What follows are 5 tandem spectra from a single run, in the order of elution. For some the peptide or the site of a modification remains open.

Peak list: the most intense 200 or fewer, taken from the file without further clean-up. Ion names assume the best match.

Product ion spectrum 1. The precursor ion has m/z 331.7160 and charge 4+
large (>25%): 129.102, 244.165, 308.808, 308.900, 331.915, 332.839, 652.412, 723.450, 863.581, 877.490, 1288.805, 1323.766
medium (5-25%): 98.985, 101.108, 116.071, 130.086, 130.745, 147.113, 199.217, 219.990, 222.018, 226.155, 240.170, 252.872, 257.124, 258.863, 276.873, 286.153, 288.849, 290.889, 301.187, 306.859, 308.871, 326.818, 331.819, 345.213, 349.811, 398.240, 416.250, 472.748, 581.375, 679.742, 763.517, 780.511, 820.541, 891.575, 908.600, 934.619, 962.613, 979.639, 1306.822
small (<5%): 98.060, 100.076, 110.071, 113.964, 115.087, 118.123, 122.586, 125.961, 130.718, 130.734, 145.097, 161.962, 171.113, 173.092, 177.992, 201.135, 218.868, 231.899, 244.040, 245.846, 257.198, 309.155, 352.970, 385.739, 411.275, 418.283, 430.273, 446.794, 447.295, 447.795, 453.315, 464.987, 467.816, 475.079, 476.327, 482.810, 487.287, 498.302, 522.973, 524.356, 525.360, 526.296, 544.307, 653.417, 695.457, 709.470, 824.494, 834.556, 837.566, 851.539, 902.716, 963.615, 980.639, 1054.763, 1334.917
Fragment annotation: 147.113 [y1] | 244.165 [y2] | 122.586 [y2^2+] | 345.213 [y3] | 416.250 [y4] | 487.287 [y5] | 544.307 [y6] | 257.198 [b2] | 129.102 [b2^2+] | 837.566 [b8] | 908.600 [b9] | 979.639 [b10] | 130.086 [y1-NH3] | 226.155 [y2-H2O] | 398.240 [y4-H2O] | 526.296 [y6-H2O] | 824.494 [y9-H2O] | 240.170 [b2-NH3] | 763.517 [b7-NH3] | 820.541 [b8-NH3] | 891.575 [b9-NH3] | 962.613 [b10-NH3] | 101.108 [a1] | 453.315 [internal PKKV] | 524.356 [internal PKKVA] | 581.375 [internal PKKVAG] | 525.360 [internal PKKVA isotope] | 963.615 [b10-NH3 isotope] | 980.639 [b10 isotope]
Plausible peptides:
* KKPKKVAGAATPK (0.95)
PTMs: none
Molecular formula: C60H110N18O15
Precursor mass error: -3.7 ppm
Backbone bonds with an ion: 7 of 12
Source protein: Histone H1.3 (H1-3, P16402)
Residues the ladder does not order: P3-A7

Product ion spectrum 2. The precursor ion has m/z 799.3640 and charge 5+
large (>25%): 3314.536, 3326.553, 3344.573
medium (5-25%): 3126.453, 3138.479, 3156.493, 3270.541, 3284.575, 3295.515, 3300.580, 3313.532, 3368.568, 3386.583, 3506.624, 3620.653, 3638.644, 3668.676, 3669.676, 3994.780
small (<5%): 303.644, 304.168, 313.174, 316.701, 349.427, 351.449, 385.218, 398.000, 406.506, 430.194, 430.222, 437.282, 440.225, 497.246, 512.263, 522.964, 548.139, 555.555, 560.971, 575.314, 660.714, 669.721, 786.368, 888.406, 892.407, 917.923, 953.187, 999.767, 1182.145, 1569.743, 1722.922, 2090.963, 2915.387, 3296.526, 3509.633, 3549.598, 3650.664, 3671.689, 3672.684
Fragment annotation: none made
Plausible peptides: not identified

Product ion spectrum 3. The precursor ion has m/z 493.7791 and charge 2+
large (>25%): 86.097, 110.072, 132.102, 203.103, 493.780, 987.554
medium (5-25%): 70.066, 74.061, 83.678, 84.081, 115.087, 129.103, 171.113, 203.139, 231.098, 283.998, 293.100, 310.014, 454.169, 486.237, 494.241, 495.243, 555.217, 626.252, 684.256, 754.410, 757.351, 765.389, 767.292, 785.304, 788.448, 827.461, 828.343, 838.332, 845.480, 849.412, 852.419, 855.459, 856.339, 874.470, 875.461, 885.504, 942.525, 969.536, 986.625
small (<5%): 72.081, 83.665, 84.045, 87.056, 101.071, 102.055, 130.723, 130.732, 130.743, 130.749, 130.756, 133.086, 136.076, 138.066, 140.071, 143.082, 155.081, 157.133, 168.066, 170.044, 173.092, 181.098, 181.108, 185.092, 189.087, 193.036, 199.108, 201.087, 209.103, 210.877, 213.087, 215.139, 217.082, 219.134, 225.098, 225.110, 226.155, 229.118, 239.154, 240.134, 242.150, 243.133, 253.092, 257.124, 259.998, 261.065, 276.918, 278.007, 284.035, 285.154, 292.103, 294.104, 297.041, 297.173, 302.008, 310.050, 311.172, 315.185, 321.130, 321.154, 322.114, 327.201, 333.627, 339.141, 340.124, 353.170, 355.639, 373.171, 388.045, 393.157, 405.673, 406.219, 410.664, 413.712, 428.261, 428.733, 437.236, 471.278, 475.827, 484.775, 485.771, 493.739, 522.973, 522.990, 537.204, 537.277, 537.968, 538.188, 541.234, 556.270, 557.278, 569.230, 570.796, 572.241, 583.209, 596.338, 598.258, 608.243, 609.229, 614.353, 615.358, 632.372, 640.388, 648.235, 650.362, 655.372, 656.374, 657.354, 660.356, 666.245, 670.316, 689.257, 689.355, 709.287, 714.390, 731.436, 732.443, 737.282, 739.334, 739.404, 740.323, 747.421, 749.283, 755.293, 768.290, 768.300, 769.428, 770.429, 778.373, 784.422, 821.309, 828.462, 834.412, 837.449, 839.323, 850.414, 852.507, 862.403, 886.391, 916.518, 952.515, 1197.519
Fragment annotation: 132.102 [y1] | 203.139 [y2] | 660.356 [y6] | 788.448 [y7] | 885.504 [y8] | 199.108 [b2] | 327.201 [b3] | 655.372 [b6] | 784.422 [b7] | 855.459 [b8] | 181.098 [b2-H2O] | 837.449 [b8-H2O] | 74.061 [a1] | 171.113 [a2] | 827.461 [a8] | 484.775 [prec-H2O^2+] | 493.780 [prec^2+] | 70.066 [imm(P)] | 84.045 [imm(E-H2O)] | 84.081 [imm(K-NH3)] | 86.097 [imm(L/I)] | 102.055 [imm(E)] | 656.374 [b6 isotope] | 828.462 [a8 isotope]
Plausible peptides:
* TPKEKAEAL (0.90)
PTMs: none
Molecular formula: C43H75N11O15
Precursor mass error: -0.8 ppm
Backbone bonds with an ion: 6 of 8
Source protein: Proliferation marker protein Ki-67 (MKI67, P46013)
Residues the ladder does not order: E4-A6
Probably co-isolated: TESNHDTAL, 2+, precursor 494.22. Ions: 231.098 [b2] | 556.270 [y5] | 569.230 [b5] | 670.316 [y6] | 684.256 [b6] | 757.351 [y7] | 785.304 [b7] | 856.339 [b8] | 886.391 [y8]

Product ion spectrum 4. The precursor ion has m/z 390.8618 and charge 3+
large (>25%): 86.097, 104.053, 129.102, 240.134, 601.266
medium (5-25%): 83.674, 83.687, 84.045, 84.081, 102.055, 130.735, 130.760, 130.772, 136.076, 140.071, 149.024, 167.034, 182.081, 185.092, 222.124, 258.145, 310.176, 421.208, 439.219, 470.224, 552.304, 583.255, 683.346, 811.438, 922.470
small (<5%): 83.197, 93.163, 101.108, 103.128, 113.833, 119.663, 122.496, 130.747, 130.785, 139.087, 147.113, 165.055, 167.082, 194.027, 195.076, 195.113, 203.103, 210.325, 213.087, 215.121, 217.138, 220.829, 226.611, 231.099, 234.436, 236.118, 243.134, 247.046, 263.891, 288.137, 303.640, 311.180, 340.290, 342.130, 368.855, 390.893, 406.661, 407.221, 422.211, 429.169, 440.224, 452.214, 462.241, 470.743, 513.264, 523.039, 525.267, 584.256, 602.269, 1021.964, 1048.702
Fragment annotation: none made
Plausible peptides: unidentified

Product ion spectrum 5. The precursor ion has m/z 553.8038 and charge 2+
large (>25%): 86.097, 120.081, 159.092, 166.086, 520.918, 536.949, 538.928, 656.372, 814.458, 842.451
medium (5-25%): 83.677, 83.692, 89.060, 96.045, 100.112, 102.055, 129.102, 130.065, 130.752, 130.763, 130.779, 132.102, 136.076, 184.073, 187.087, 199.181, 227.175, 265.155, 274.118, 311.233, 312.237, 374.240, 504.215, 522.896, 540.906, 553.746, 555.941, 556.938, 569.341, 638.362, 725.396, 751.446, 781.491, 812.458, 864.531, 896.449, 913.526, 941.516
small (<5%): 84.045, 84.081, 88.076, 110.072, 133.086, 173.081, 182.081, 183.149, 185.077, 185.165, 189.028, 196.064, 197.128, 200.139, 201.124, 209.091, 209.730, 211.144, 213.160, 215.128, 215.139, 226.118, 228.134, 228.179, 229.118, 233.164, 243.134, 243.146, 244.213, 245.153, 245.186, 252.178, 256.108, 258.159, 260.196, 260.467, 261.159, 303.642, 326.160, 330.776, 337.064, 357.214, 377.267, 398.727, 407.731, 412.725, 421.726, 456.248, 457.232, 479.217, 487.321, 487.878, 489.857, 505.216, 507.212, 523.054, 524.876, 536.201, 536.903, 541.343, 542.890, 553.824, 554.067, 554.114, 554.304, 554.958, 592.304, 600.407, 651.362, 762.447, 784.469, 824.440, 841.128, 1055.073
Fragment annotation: none made
Plausible peptides: no peptide assigned

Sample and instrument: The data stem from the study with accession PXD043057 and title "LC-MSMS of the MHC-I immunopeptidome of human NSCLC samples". The sample was obtained from Homo sapiens. Experimental condition: material: lung tumor tissue; clinical group: non-small cell lung carcinoma; extract: MHC class I immunoprecipitation (W6/32), eluted peptides. Digestion protocol: none (no protease). Mass spectrometer: orbitrap.